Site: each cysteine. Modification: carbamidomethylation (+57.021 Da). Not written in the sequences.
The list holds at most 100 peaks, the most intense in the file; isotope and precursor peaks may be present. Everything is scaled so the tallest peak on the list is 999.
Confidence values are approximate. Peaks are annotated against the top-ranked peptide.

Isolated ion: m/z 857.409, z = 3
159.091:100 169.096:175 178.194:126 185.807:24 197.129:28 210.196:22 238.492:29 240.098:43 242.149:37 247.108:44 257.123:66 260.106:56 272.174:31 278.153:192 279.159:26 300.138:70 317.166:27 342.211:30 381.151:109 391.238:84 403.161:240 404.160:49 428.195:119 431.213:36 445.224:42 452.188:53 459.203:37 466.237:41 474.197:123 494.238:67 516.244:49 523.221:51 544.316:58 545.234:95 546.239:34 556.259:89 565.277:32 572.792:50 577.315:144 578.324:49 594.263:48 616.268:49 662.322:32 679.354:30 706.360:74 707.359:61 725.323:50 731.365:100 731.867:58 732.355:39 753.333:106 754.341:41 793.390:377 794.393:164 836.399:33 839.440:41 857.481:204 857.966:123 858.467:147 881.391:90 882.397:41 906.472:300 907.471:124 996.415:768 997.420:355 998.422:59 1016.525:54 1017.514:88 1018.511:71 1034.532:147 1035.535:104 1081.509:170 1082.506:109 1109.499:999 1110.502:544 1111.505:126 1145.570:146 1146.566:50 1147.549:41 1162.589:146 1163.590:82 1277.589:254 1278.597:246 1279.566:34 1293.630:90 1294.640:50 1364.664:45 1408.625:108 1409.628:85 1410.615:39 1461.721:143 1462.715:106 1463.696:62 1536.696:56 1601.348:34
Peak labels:
y2 278.153
y3 391.238
y4 577.315
y5 706.360
y6 793.390
y7 906.472
y8 1034.532
y9 1162.589
y10 1293.630
y11 1364.664
y12 1461.721
y12^2+ 731.365
b3 403.161
b4 474.197
b5 545.234
b6 616.268
b7 753.333
b8 881.391
b9 996.415
b10 1109.499
b12 1277.589
b13 1408.625
b14 1536.696
y7-NH3^2+ 445.224
y8-H2O 1016.525
y8-NH3 1017.514
y9-NH3 1145.570
y9-H2O^2+ 572.792
a2 247.108
a10 1081.509
int(PA) 169.096
int(QL) 242.149
int(QQ) 257.123
int(MQ) 260.106
int(PAM) 300.138
int(HQD) 381.151
int(PAMQ) 428.195
int(WLM) 431.213
int(AHQD) 452.188
int(AMQQ) 459.203
int(HQDI) 494.238
int(LSEW) 516.244
immonium W 159.091
y2 13C 279.159
b5 13C 546.239
y4 13C 578.324
y5 13C 707.359
y12^2+ 13C 731.867
b7 13C 754.341
y6 13C 794.393
b8 13C 882.397
y7 13C 907.471
b9 13C 997.420
b9 13C2 998.422
y8-NH3 13C 1018.511
y8 13C 1035.535
a10 13C 1082.506
b10 13C 1110.502
b10 13C2 1111.505
y9-NH3 13C 1146.566
y9 13C 1163.590
b12 13C 1278.597
y10 13C 1294.640
b13 13C 1409.628
y12 13C 1462.715
Suggested sequence: (pyro)-QYQAAAHQDIPAMQQLSEWLMK (near certain)
Molecular formula: C114H172N30O34S2 | Monoisotopic mass: 2569.2094 Da | Matched intensity: 84% | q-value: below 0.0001 | Protein: Acyl-CoA dehydrogenase family member 11 (ACAD11, Q709F0) | Location: 186-207 | Species: Homo sapiens | Precursor neutral mass: 2569.205 Da

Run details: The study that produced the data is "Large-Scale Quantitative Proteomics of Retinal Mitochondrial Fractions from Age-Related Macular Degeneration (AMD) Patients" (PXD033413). Biological source: Homo sapiens. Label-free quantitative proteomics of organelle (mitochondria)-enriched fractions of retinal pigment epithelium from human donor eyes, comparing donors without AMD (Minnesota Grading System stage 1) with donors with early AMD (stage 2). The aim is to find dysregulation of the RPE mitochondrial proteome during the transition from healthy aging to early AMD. For digestion, trypsin was used. Instrument: Orbitrap Fusion Lumos.